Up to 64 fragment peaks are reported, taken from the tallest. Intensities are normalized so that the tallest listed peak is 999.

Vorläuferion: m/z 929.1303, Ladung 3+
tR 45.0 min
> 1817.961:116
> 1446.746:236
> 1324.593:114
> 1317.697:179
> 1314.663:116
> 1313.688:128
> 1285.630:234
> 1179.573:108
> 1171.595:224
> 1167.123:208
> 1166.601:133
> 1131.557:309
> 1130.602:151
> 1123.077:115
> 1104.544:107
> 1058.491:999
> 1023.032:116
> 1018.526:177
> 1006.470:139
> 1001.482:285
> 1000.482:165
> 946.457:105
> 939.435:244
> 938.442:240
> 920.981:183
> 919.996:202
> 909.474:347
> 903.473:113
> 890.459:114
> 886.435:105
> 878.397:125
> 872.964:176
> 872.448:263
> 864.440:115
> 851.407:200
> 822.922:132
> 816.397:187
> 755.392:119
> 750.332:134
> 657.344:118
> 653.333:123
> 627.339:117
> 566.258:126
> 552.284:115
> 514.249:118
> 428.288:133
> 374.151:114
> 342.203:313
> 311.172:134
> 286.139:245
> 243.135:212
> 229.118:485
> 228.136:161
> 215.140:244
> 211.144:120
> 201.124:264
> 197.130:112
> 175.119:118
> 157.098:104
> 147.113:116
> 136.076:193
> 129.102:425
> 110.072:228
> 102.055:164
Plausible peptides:
1. GVEVELDYTPVNALNIGANYTFTER, 99%
Modifications: none
Molecular formula: C124H189N31O42
Precursor error: +3.0 ppm
Share of listed intensity explained: 36%
Bonds covered: 13 of 24
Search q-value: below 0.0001
Species: Cellulophaga lytica
Order not fixed by the main ion series: G1-V2, V4-E5, D7-T9, P10-L14, A18-N19, F22-E24
Labelled peaks: immonium E 102.055; a2 129.102; immonium Y 136.076; b2 157.098; y1 175.119; b3 286.139; int PVN 311.172; int VEL 342.203; b5 514.249; y4 552.284; b6 627.339; y5 653.333; y6 816.397; y16++ 890.459; y8 1001.482; b9 1006.470; y9 1058.491; y10 1171.595; y11 1285.630
Likely co-fragmented peptide: RSPEWVMNMILNPDGMLKEDPIAK, charge 3, m/z 928.80; its peaks: y1 147.113; y4 428.288; b6 755.392; b7 886.435; y12 1313.688

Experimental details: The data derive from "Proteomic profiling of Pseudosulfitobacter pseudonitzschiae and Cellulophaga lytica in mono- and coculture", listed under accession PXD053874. Species in the dataset: Cellulophaga lytica and Pseudosulfitobacter pseudonitzschiae. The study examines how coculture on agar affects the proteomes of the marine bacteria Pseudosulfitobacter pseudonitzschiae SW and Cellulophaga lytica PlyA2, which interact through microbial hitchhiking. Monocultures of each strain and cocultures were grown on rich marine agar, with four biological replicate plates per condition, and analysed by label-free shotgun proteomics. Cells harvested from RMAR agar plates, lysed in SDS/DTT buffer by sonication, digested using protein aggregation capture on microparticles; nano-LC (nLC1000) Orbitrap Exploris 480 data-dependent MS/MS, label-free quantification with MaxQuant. The digest was prepared with trypsin. Spectra were recorded on Orbitrap Exploris 480 using HCD fragmentation.